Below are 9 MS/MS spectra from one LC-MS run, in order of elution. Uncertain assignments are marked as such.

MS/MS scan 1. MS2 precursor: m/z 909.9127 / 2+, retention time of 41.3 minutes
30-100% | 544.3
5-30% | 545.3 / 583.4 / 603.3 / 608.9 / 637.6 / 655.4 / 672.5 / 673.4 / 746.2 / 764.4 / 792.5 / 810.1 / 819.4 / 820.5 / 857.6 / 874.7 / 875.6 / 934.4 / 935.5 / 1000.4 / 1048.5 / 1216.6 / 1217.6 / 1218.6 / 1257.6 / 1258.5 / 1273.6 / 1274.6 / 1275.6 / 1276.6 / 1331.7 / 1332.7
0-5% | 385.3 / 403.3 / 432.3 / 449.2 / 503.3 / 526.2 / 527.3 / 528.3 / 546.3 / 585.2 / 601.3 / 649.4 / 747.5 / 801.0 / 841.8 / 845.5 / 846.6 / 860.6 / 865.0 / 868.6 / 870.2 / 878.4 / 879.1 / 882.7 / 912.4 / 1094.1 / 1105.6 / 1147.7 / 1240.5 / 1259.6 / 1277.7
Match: unidentified

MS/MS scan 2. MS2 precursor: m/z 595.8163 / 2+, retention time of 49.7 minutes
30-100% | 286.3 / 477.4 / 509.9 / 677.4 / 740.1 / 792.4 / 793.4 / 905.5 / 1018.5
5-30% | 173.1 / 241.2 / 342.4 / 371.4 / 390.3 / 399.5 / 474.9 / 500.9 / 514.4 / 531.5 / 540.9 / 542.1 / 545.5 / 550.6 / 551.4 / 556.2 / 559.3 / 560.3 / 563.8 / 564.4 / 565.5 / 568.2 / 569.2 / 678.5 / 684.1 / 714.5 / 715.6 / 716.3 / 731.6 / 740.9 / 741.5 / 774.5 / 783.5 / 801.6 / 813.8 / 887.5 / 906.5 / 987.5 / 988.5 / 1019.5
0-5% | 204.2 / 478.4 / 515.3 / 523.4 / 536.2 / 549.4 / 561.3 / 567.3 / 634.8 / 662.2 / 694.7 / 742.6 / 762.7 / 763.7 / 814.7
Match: unassigned

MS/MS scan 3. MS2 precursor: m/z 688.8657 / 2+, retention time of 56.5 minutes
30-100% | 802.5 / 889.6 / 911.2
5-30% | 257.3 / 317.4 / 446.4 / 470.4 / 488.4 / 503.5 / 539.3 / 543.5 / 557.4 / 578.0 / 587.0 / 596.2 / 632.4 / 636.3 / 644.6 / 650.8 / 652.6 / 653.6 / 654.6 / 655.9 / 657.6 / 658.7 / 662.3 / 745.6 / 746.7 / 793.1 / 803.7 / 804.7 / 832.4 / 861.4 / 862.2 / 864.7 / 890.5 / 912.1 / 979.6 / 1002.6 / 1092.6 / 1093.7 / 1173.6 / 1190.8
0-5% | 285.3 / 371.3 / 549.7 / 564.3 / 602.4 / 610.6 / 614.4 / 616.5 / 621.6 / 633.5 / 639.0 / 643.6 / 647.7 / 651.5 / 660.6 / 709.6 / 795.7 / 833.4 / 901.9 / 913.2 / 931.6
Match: VSSTLSGLE[Carbamidomethyl]GELK (prob. 0.40); or VSSTLSGLEGE[Carbamidomethyl]LK (prob. 0.25); or VSSTLSGLEGELK[Carbamidomethyl] (prob. 0.05)
The doubt is over which residue is modified.
Explained peaks (top candidate):
| m/z | ion |
|---|---|
| 371.3 | y3-H2O |
| 446.4 | y4 |
| 470.4 | b5-H2O |
| 488.4 | b5 |
| 557.4 | b6-H2O |
| 587.0 | y11-H2O++ |
| 596.2 | y11++ |
| 632.4 | y5 or b7 |
| 745.6 | y6 or b8 |
| 802.5 | y7 |
| 803.7 | y7 iso1 |
| 889.6 | y8 |
| 890.5 | y8 iso1 |
| 931.6 | b9 |
| 1002.6 | y9 |
| 1173.6 | y11-NH3 |
| 1190.8 | y11 |

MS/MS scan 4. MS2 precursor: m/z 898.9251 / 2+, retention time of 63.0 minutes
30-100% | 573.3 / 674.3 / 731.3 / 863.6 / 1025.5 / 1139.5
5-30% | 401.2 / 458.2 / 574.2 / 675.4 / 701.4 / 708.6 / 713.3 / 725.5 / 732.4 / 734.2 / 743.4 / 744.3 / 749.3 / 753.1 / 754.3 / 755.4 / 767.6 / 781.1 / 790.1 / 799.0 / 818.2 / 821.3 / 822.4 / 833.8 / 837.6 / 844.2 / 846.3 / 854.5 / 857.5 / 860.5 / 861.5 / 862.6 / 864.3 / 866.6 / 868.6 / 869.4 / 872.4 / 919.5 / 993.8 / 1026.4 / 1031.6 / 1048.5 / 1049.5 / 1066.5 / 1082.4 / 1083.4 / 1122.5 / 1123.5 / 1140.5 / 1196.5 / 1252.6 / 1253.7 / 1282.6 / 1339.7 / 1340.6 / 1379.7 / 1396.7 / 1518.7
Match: no reliable match

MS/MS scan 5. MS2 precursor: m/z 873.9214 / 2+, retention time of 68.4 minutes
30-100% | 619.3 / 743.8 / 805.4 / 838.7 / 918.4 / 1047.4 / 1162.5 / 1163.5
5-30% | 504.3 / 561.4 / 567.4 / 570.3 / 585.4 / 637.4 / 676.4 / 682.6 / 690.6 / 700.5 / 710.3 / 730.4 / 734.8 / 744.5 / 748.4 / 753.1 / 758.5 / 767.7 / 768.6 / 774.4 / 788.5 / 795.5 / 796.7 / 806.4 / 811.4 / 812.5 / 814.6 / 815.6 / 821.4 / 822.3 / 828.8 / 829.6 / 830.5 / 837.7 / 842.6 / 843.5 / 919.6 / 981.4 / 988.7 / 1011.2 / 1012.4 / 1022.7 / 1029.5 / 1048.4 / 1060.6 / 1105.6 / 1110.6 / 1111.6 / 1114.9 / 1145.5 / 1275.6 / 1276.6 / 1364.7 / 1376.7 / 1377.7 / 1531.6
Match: LEQTLDELE[Carbamidomethyl]DSLER (prob. 0.60); or LEQTLDELED[Carbamidomethyl]SLER (prob. 0.05)
The doubt is over which residue is modified.
Explained peaks (top candidate):
| m/z | ion |
|---|---|
| 504.3 | y4 |
| 567.4 | b5-H2O |
| 585.4 | b5 |
| 619.3 | y5 |
| 700.5 | b6 |
| 753.1 | y12++ |
| 805.4 | y6 |
| 806.4 | y6 iso1 |
| 811.4 | b7-H2O |
| 812.5 | b7-H2O iso1 |
| 918.4 | y7 |
| 919.6 | y7 iso1 |
| 1029.5 | y8-H2O |
| 1047.4 | y8 |
| 1048.4 | y8 iso1 |
| 1110.6 | b9-H2O |
| 1111.6 | b9-NH3 |
| 1145.5 | y9-NH3 |
| 1162.5 | y9 |
| 1163.5 | y9 iso1 |
| 1275.6 | y10 |
| 1276.6 | y10 iso1 |
| 1376.7 | y11 |
| 1377.7 | y11 iso1 |

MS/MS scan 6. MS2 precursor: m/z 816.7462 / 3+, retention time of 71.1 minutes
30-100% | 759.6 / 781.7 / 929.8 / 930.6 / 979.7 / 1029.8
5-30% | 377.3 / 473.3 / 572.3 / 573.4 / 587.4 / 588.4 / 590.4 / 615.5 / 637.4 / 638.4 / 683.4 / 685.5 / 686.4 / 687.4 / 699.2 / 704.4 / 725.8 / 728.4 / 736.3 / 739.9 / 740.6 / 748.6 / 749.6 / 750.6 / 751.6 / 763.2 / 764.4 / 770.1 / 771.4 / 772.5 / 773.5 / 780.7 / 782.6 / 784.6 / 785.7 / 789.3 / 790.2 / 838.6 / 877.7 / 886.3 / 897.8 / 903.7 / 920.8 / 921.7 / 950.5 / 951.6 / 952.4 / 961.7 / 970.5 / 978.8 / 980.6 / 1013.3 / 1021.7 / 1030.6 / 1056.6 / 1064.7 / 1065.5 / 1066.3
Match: GGGFATVSSAYKEQLNSLM[Oxidation]TTLR picked at isotope +1 (prob. 0.70); or GGGFATVSSAYKEQ[Deamidated]LNSLM[Oxidation]TTLR (prob. 0.15); or GGGFATVSSAYKEQLN[Deamidated]SLM[Oxidation]TTLR (prob. 0.10)
Deamidation and a 13C precursor both add about 1 Da.
Explained peaks (top candidate):
| m/z | ion |
|---|---|
| 473.3 | b6-H2O or y4-NH3 |
| 590.4 | b7 |
| 637.4 | y5 |
| 725.8 | y12++ |
| 759.6 | y20+++ |
| 764.4 | b9 |
| 886.3 | y15++ |
| 929.8 | y16++ |
| 951.6 | y8 |
| 952.4 | y8 iso1 |
| 979.7 | b19++ |
| 1029.8 | y18++ |
| 1064.7 | y9 |

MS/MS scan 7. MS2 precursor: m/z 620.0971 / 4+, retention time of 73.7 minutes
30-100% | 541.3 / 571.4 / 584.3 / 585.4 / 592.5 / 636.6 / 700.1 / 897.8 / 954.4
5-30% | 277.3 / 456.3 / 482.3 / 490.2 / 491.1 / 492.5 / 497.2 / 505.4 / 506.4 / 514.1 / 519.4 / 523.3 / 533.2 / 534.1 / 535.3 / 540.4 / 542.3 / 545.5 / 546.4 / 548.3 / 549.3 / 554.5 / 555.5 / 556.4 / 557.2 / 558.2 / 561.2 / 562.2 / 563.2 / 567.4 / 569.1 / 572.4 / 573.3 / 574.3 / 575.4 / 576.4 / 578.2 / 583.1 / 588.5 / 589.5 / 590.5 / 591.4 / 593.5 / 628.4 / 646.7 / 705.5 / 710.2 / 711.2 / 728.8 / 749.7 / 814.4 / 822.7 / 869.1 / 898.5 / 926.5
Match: no peptide assigned

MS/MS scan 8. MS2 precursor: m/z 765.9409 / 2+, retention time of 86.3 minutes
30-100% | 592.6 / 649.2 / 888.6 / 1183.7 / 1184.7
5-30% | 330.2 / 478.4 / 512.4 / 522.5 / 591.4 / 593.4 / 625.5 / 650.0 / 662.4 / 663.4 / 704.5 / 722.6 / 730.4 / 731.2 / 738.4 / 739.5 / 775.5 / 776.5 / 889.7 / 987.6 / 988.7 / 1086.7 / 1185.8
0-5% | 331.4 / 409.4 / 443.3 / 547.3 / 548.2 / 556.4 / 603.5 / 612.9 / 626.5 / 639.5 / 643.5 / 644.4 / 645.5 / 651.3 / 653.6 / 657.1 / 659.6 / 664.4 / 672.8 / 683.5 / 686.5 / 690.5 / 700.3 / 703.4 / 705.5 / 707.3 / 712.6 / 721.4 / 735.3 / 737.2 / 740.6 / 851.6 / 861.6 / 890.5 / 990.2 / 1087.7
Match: FSIPVVLLDE[Carbamidomethyl]TLK (prob. 0.65); or FSIPVVLLD[Carbamidomethyl]ETLK (prob. 0.05)
The doubt is over which residue is modified.
Explained peaks (top candidate):
| m/z | ion |
|---|---|
| 330.2 | b3-H2O |
| 547.3 | y4 |
| 592.6 | y10++ |
| 625.5 | b6-H2O |
| 626.5 | b6-H2O iso1 |
| 643.5 | b6 |
| 644.4 | y5-H2O |
| 649.2 | y11++ |
| 662.4 | y5 |
| 663.4 | y5 iso1 |
| 775.5 | y6 |
| 776.5 | y6 iso1 |
| 851.6 | b8-H2O |
| 888.6 | y7 |
| 889.7 | y7 iso1 |
| 987.6 | y8 |
| 988.7 | y8 iso1 |
| 1086.7 | y9 |
| 1087.7 | y9 iso1 |
| 1183.7 | y10 |
| 1184.7 | y10 iso1 |

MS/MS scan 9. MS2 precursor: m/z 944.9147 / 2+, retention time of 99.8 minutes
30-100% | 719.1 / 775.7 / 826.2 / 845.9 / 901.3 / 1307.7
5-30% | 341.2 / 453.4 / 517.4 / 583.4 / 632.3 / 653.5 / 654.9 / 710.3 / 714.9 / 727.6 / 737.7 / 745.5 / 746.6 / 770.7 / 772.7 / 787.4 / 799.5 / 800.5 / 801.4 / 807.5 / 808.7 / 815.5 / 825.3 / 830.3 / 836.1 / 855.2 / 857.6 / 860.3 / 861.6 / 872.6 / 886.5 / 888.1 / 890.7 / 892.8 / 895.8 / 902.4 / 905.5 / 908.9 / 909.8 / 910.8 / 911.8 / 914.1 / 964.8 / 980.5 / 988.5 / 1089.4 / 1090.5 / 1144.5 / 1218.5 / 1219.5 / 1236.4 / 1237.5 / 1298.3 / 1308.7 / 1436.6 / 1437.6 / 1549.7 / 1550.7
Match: AIC[Carbamidomethyl]D[Carbamidomethyl]DLDQTFAELTGY (prob. 0.30); or [Carbamidomethyl]-AIC[Carbamidomethyl]DDLDQTFAELTGY (prob. 0.25); or AIC[Carbamidomethyl]DD[Carbamidomethyl]LDQTFAELTGY (prob. 0.20)
The doubt is over which residue is modified.
Explained peaks (top candidate):
| m/z | ion |
|---|---|
| 453.4 | y4 |
| 517.4 | b4 |
| 632.3 | b5 |
| 653.5 | y6 |
| 745.5 | b6 |
| 800.5 | y7 |
| 801.4 | y7 iso1 |
| 860.3 | b7 |
| 901.3 | y8 |
| 902.4 | y8 iso1 |
| 988.5 | b8 |
| 1089.4 | b9 |
| 1144.5 | y10 |
| 1218.5 | b10-H2O |
| 1219.5 | b10-H2O iso1 |
| 1236.4 | b10 |
| 1237.5 | b10 iso1 |
| 1307.7 | b11 |
| 1308.7 | b11 iso1 |
| 1436.6 | b12 |
| 1437.6 | b12 iso1 |
| 1549.7 | b13 |
| 1550.7 | b13 iso1 |

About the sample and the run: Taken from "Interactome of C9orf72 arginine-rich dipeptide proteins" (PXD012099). The sample was sourced from Drosophila melanogaster. Sample conditions: material: brain (adult neurons); genotype: elavGS-driven polyPR (90-100 repeats) with GSTAP tag; treatment: bait: polyPR; extract: tandem affinity purification (GSTAP). Protease used: trypsin. The mass spectrometer used was LTQ Orbitrap Velos, with CID as the fragmentation method. Expect fragment mass errors of up to 0.5 m/z.